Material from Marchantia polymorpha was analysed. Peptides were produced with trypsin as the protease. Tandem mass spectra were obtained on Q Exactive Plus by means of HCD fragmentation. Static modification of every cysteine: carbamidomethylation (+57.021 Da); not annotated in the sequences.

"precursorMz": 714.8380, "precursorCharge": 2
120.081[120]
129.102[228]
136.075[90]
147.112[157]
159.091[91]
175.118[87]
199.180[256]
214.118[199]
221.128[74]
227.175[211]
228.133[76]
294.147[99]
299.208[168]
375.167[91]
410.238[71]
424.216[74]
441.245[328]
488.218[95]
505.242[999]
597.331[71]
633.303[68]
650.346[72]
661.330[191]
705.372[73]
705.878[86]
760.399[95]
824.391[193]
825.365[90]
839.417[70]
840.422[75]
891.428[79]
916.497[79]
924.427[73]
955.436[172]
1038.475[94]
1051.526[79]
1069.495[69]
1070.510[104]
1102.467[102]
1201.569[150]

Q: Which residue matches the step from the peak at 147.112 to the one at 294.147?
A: That is a gap of 147.035, so it matches methionine (M) with oxidation (residue mass 147.035).

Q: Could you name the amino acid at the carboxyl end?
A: The residue is lysine (K).

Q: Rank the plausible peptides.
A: VGGLM[Oxidation]MYGVPNM[Oxidation]K (good)

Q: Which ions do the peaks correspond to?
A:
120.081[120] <?>
129.102[228] <a2>
136.075[90] <immonium Y>
147.112[157] <y1>
159.091[91] <?>
175.118[87] <?>
199.180[256] <?>
214.118[199] <b3>
221.128[74] <?>
227.175[211] <?>
228.133[76] <int GGL>
294.147[99] <y2>
299.208[168] <?>
375.167[91] <int GGLM[Oxidation]>
410.238[71] <b5-CH4SO>
424.216[74] <?>
441.245[328] <y4-CH4SO>
488.218[95] <y4-NH3>
505.242[999] <y4>
597.331[71] <y6-CH4SO>
633.303[68] <?>
650.346[72] <?>
661.330[191] <y6>
705.372[73] <?>
705.878[86] <?>
760.399[95] <y7-CH4SO>
824.391[193] <y7>
825.365[90] <b8>
839.417[70] <?>
840.422[75] <?>
891.428[79] <?>
916.497[79] <?>
924.427[73] <b9>
955.436[172] <y8>
1038.475[94] <y9-CH4SO>
1051.526[79] <?>
1069.495[69] <?>
1070.510[104] <?>
1102.467[102] <y9>
1201.569[150] <?>

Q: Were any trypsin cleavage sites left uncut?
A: There are none.

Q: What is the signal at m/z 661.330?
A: Peak m/z 661.330 -> y6: the last 6 residues (GVPNMK), charge 1+.

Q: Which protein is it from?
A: glutamate synthase (NADH) (Mp_1g25420, A0AAF6AU64), residues 1923 to 1935 (shared; other genes: 1).